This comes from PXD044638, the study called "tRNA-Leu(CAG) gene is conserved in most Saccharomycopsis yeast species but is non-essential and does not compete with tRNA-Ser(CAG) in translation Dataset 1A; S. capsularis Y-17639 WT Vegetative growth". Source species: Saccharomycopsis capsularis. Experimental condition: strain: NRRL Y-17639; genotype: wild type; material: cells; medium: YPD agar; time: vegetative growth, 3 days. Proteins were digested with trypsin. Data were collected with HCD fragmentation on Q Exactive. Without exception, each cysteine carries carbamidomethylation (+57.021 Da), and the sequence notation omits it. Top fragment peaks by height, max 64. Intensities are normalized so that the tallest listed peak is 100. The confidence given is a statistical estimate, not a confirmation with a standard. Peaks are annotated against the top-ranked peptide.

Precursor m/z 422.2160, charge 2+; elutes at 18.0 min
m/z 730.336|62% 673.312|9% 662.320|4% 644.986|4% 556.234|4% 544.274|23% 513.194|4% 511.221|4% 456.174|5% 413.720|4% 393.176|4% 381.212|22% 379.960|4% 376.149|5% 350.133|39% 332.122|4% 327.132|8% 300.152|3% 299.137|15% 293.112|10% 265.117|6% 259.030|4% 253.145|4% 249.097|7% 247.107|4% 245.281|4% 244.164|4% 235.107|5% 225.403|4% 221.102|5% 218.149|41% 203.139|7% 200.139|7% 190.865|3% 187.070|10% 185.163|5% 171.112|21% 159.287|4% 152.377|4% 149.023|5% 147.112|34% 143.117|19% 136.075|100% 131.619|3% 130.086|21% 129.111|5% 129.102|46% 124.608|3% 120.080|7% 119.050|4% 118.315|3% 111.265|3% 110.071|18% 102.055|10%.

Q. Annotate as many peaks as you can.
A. 102.055: immonium E, 129.102: y1-H2O, 130.086: y1-NH3, 136.075: immonium Y, 143.117: a2, 147.112: y1, 171.112: b2, 187.070: internal GE, 200.139: y2-H2O, 218.149: y2, 235.107: internal YA, 265.117: internal EY-CO, 293.112: internal EY, 299.137: internal YY-CO, 300.152: b3, 327.132: internal YY, 332.122: internal GEY-H2O, 350.133: internal GEY, 381.212: y3, 456.174: internal EYY, 513.194: internal GEYY, 544.274: y4, 673.312: y5, 730.336: y6

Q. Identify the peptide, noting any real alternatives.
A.
  LGEYYAK - 0.90
  IGEYYAK - 0.10
The I/L forms fit the peaks equally well.

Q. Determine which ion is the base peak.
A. Ion immonium Y is the peak at m/z 136.075: the immonium ion of tyrosine.